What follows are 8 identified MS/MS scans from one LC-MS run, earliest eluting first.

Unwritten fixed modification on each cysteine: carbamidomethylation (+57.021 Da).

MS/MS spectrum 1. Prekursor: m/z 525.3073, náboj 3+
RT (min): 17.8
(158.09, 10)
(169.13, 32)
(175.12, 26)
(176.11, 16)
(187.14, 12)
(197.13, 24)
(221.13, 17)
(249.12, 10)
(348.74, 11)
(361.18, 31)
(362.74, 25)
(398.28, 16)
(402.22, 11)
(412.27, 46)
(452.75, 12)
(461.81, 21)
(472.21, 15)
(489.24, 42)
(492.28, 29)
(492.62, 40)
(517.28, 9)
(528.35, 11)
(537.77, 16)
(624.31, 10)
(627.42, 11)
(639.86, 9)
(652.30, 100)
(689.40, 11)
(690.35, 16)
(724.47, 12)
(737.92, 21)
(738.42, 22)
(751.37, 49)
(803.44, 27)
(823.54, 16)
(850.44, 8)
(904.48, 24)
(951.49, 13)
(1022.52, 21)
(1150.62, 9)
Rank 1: VPVKKATVVYQGER
How sure: 99%
Not ruled out: none in contention
Precursor error: +0.8 ppm; Neutral mass: 1572.900 Da
Peak identities:
y1-NH3: 158.09
a2: 169.13
y1: 175.12
b2: 197.13
y3: 361.18
b7^2: 362.74
b8^2: 412.27
b9^2: 461.81
y4-NH3: 472.21
y4: 489.24
y13^3: 492.28
y13^3+i: 492.62
y11^2: 639.86
y5: 652.30
y12^2: 689.40
b7: 724.47
y13^2: 737.92
y13^2+i: 738.42
y6: 751.37
b8: 823.54
y7: 850.44
y8: 951.49
y9: 1022.52
y10: 1150.62

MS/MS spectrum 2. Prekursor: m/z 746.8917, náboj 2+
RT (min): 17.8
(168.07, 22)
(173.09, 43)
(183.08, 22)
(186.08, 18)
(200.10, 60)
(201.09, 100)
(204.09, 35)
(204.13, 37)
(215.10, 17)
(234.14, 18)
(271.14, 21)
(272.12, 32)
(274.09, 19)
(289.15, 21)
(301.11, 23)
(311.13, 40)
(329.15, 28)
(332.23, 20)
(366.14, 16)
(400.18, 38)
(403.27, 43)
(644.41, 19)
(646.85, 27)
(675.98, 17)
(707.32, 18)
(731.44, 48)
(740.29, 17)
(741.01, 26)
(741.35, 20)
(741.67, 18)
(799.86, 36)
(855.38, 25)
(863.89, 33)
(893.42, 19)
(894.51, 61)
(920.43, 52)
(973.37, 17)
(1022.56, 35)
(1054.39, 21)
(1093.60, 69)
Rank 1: AEAQAQYSAAVAKGK
How sure: 99%
Not ruled out: none in contention
Precursor error: +0.5 ppm; Neutral mass: 1491.769 Da
Peak identities:
a2: 173.09
b2-H2O: 183.08
int(AQ): 200.10
b2: 201.09
y2: 204.13
int(AQA): 271.14
b3: 272.12
int(EAQ-H2O): 311.13
int(EAQ): 329.15
y3: 332.23
b4: 400.18
y4: 403.27
y7: 644.41
y13^2: 646.85
y8: 731.44
y9: 894.51
y10: 1022.56
y11: 1093.60

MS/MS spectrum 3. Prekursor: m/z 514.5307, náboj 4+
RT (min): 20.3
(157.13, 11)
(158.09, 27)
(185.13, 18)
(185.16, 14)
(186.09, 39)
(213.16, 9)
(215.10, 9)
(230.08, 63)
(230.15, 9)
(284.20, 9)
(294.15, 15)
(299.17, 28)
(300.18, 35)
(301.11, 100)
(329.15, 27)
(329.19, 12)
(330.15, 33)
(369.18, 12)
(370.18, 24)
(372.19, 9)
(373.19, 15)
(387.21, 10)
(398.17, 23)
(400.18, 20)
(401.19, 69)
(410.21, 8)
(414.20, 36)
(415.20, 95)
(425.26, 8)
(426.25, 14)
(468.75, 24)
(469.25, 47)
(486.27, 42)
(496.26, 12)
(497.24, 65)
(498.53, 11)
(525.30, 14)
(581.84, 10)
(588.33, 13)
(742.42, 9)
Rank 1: GGIVRTGTHGLLVKQEDM[Oxidation]K
How sure: 90%
Not ruled out: none in contention
Precursor error: -0.3 ppm; Neutral mass: 2054.094 Da
Peak identities:
y2-CH4SO: 230.15
y2: 294.15
b10^2: 468.75
p-CH4SO^4: 498.53
b11^2: 525.30
b12^2: 581.84
b8: 742.42

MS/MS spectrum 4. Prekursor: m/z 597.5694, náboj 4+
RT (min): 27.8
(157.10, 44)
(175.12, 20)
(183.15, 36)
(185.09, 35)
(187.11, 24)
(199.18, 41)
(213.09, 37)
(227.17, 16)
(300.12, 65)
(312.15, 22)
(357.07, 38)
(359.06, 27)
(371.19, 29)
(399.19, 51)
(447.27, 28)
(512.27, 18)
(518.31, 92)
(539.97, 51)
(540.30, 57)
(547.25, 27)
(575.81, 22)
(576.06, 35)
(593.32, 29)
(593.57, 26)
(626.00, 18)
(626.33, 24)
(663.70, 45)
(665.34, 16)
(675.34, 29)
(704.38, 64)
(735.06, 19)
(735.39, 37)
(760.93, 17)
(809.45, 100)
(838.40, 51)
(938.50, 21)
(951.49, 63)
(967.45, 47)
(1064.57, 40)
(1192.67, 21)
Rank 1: SPDVINGSPISQKIIYKENER
How sure: 99%
Not ruled out: none in contention
Precursor error: -0.3 ppm; Neutral mass: 2386.248 Da
Peak identities:
a2: 157.10
y1: 175.12
b2: 185.09
int(II-CO): 199.18
int(PD): 213.09
int(II): 227.17
b3: 300.12
int(PDV): 312.15
a4: 371.19
b4: 399.19
b5: 512.27
y13^3: 539.97
y13^3+i: 540.30
y4: 547.25
y20^4: 575.81
y20^4+i: 576.06
p-NH3^4: 593.32
p-NH3^4+i: 593.57
y16^3: 626.00
y16^3+i: 626.33
y17^3: 663.70
y5: 675.34
y11^2: 704.38
y19^3: 735.06
y19^3+i: 735.39
y12^2: 760.93
y13^2: 809.45
y6: 838.40
y16^2: 938.50
y7: 951.49
y8: 1064.57
y9: 1192.67

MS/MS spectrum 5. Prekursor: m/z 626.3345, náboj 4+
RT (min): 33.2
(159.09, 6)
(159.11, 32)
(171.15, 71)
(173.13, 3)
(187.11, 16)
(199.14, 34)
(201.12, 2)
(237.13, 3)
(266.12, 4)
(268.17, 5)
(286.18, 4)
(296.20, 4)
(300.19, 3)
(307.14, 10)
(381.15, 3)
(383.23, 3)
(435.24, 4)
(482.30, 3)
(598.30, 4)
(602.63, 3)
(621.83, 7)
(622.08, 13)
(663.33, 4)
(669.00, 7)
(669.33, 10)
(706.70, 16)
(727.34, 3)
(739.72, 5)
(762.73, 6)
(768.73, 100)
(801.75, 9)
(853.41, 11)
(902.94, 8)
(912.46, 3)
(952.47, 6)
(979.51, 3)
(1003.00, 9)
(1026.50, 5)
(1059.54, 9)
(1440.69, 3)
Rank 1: VVSVLTVVHQDWLNGKEYKCK
How sure: 99%
Not ruled out: none in contention
Precursor error: -0.5 ppm; Neutral mass: 2501.309 Da
Peak identities:
W immonium: 159.09
int(VS-CO): 159.11
a2: 171.15
int(TV-CO): 173.13
int(VS): 187.11
b2: 199.14
int(TV): 201.12
int(VH): 237.13
int(HQ): 266.12
b3-H2O: 268.17
b3: 286.18
int(SVL): 300.19
y2: 307.14
int(HQD): 381.15
y3: 435.24
y4: 598.30
p-H2O^4: 621.83
p-NH3^4: 622.08
y10^2: 663.33
y16^3: 669.00
y16^3+i: 669.33
y17^3: 706.70
y5: 727.34
y18^3: 739.72
y19^3: 768.73
y20^3: 801.75
y13^2: 853.41
y14^2: 902.94
y7: 912.46
y15^2: 952.47
y16^2: 1003.00
y8: 1026.50
y17^2: 1059.54
y11: 1440.69

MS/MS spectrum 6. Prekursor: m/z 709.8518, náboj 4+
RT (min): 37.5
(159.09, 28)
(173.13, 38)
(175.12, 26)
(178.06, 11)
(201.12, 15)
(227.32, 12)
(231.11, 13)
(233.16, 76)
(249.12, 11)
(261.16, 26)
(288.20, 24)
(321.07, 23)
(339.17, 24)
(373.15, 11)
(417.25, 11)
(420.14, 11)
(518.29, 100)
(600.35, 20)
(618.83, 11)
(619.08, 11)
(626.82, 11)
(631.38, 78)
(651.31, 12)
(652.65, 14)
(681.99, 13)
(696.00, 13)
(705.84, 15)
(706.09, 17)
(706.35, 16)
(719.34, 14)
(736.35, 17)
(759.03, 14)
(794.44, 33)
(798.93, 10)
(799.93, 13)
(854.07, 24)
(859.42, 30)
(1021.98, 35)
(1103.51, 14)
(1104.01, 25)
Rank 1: FISLGEACKKVFLDCCNYITELR
How sure: 90%
Not ruled out: none in contention
Precursor error: +0.8 ppm; Neutral mass: 2835.378 Da
Peak identities:
int(IS-CO): 173.13
y1: 175.12
int(IS): 201.12
a2: 233.16
b2: 261.16
y2: 288.20
int(CC): 321.07
y3: 417.25
b5: 518.29
y5: 631.38
y6: 794.44
y21^3: 859.42
b17^2: 1021.98
b18^2: 1103.51
b18^2+i: 1104.01

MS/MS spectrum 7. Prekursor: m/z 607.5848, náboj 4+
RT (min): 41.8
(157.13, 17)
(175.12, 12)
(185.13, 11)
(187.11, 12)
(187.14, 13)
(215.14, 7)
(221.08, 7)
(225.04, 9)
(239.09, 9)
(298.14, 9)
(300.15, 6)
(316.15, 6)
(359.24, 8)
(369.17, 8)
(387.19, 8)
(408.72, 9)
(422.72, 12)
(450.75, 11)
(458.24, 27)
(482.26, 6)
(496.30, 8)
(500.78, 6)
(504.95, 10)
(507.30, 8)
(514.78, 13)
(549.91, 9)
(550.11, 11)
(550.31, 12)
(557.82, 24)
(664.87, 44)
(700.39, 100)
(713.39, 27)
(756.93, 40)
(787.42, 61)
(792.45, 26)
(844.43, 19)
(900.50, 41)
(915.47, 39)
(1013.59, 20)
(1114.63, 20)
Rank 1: NGKVGLSGMAIADVTLLSGFHALR
How sure: 99%
Not ruled out: none in contention
Precursor error: -0.1 ppm; Neutral mass: 2426.310 Da
Peak identities:
int(AI-CO): 157.13
y1: 175.12
int(AI): 185.13
int(TL-CO): 187.14
int(TL): 215.14
int(DVT-H2O): 298.14
int(IAD): 300.15
int(DVT): 316.15
y3: 359.24
int(ADVT): 387.19
b9^2: 422.72
y8^2: 450.75
b10^2: 458.24
y4: 496.30
y14^3: 504.95
y9^2: 507.30
b11^2: 514.78
y10^2: 557.82
y12^2: 664.87
y6: 700.39
b8: 713.39
y14^2: 756.93
y7: 787.42
y15^2: 792.45
b9: 844.43
y8: 900.50
b10: 915.47
y9: 1013.59
y10: 1114.63

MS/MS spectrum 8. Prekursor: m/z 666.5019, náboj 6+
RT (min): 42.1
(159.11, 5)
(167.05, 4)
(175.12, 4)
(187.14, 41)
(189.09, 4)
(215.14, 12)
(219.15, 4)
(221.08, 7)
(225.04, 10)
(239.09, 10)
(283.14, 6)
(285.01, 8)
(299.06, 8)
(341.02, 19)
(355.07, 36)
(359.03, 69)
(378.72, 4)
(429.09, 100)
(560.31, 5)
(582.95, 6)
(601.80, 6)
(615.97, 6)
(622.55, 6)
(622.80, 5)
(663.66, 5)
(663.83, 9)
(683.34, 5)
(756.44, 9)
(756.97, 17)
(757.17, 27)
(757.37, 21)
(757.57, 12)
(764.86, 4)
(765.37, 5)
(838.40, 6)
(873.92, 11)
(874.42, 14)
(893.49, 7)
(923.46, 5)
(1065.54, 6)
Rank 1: TLTSVSVFVDHHLAPSFYFVAFYYHGDHPVANSLR
How sure: 90%
Not ruled out: none in contention
Precursor error: +1.0 ppm; Neutral mass: 3992.968 Da
Peak identities:
y1: 175.12
a2: 187.14
b2: 215.14
y7^2: 378.72
y5: 560.31
y15^3: 582.95
y11^2: 601.80
y16^3: 615.97
p-NH3^6: 663.66
p-NH3^6+i: 663.83
y12^2: 683.34
y7: 756.44
y13^2: 764.86
y13^2+i: 765.37
y14^2: 838.40
y15^2: 873.92
y15^2+i: 874.42
y8: 893.49
y16^2: 923.46
y10: 1065.54

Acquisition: Conditions of this sample: material: plasma. Peptides were generated by digestion with trypsin. The peptide ions were fragmented by HCD.